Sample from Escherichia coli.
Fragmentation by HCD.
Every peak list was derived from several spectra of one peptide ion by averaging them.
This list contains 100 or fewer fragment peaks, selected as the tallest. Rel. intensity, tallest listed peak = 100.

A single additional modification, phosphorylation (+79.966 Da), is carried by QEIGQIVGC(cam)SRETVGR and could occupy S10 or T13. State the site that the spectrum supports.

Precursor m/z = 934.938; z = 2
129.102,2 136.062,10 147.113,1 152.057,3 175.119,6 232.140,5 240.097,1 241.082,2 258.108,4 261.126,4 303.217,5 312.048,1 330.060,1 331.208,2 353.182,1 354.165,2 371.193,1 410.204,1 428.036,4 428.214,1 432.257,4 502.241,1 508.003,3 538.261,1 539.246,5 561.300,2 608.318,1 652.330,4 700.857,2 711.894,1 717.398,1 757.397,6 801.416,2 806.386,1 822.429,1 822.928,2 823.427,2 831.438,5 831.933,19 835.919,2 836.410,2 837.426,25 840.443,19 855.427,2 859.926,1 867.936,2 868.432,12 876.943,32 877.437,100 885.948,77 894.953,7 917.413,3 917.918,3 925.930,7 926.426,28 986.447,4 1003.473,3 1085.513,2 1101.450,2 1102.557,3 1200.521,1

Evidence: y4 at 432.257, y5 at 561.300 and y6 at 717.398. Fits S10. Does not fit T13. site: S10 | peptide: QEIGQIVGC(cam)S(ph)RETVGR.

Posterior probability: 99%
Fragment ions:
175.119 → y1
232.140 → y2
331.208 → y3
432.257 → y4
561.300 → y5
717.398 → y6
1101.450 → y9
1200.521 → y10
806.386 → y14²⁺
258.108 → b2
371.193 → b3
428.214 → b4
1003.473 → y9-H3PO4
502.241 → y9-H3PO4²⁺
608.318 → y11-H3PO4²⁺
700.857 → y13-H3PO4²⁺
757.397 → y14-H3PO4²⁺
240.097 → b2-H2O
241.082 → b2-NH3
353.182 → b3-H2O
354.165 → b3-NH3
410.204 → b4-H2O
538.261 → b5-H2O
539.246 → b5-NH3
652.330 → b6-NH3
885.948 → precursor-H3PO4²⁺
925.930 → precursor-H2O²⁺
926.426 → precursor-NH3²⁺